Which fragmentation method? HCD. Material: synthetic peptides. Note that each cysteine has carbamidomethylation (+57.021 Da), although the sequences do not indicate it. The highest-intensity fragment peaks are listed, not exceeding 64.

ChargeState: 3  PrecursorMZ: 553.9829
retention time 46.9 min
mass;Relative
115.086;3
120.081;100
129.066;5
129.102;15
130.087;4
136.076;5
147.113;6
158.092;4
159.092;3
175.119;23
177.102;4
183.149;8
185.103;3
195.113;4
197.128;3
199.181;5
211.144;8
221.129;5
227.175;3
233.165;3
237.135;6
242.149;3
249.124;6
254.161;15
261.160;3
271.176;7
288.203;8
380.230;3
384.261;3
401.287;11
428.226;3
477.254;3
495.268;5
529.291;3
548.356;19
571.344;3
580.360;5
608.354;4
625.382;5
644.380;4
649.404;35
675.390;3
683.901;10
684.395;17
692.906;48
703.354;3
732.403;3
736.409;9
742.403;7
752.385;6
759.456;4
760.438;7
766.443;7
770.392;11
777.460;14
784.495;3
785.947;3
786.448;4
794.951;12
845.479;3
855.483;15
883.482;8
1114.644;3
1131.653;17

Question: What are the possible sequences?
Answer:
1) AGFPRPGSLQTFLLR [0.99]

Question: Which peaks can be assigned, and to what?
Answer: imm F (120.081), b2 (129.066), y1-NH3 (158.092), y1 (175.119), internal LL-CO (199.181), internal TF-CO (221.129), internal LL (227.175), internal FL-CO (233.165), internal LQ (242.149), internal TF (249.124), internal PR (254.161), internal FL (261.160), y2-NH3 (271.176), y2 (288.203), y6-H2O(2+) (380.230), y3-NH3 (384.261), y3 (401.287), internal PRPGS (495.268), b5 (529.291), y4 (548.356), internal PRPGSL (608.354), y11(2+) (644.380), y5 (649.404), y12-H2O(2+) (683.901), y12-NH3(2+) (684.395), y12(2+) (692.906), a8 (742.403), b8-H2O (752.385), y6-H2O (759.456), y6-NH3 (760.438), y13(2+) (766.443), b8 (770.392), y6 (777.460), y14-H2O(2+) (785.947), y14-H2O(2+) iso1 (786.448), y14(2+) (794.951), a9 (855.483), b9 (883.482), y10 (1131.653)

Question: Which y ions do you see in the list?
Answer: y1, y2, y3, y4, y5, y6, y10, y11, y12, y13 and y14.

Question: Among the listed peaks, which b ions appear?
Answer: b2, b5, b8 and b9.

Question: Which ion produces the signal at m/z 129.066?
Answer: Peak at m/z 129.066, assigned b2: the first 2 residues (AG), charge 1+.

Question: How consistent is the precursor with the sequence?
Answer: Expected m/z 553.9825; deviation +0.7 ppm.